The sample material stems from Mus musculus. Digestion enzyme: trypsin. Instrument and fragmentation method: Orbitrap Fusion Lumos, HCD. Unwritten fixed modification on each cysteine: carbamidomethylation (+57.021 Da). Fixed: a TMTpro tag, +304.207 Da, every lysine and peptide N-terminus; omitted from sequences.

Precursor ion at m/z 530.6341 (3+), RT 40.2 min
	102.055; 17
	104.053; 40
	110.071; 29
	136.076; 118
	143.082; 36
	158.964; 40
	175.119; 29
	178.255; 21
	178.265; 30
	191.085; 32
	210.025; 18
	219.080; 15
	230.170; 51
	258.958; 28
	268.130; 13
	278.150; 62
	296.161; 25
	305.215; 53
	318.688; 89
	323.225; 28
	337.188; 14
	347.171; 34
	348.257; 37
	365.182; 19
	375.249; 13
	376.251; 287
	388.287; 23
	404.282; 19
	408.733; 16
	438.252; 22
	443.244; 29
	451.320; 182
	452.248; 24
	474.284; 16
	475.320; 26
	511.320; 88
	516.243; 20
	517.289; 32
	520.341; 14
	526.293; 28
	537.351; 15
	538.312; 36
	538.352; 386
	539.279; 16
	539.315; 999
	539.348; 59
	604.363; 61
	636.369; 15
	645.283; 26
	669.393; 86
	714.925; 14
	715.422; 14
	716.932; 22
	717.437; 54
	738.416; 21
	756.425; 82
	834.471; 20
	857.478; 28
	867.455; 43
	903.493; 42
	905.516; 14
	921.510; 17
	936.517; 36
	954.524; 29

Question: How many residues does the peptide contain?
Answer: 9 amino acid residues.

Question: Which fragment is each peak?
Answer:
451.320  y1 +K
538.352  y2 +S
669.393  y3 +M
756.425  y4 +S
857.478  y5 +T
954.524  y6 +P
526.293  y7^2 +P
376.251  b1 +A
539.315  b2 +Y
636.369  b3 +P
834.471  b5 +PT
520.341  y2-18
738.416  y4-18
936.517  y6-18
517.289  y7-18^2
903.493  b6-18
348.257  a1
511.320  a2
191.085  int SM-28
219.080  int SM
278.150  int PPT-18
296.161  int PPT
104.053  M immonium
136.076  Y immonium
305.215  cleaved tag

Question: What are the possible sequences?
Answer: AYPPTSMSK 99%

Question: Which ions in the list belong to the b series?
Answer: b1, b2, b3 and b5.

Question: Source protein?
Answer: NAD(P)H-hydrate epimerase (Naxe, Q8K4Z3), residues 92 to 100.

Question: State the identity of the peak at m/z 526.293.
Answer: The peak at m/z 526.293 belongs to y7^2, i.e. the last 7 residues (PPTSMSK), charge 2+.

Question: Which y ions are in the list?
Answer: y1, y2, y3, y4, y5, y6 and y7.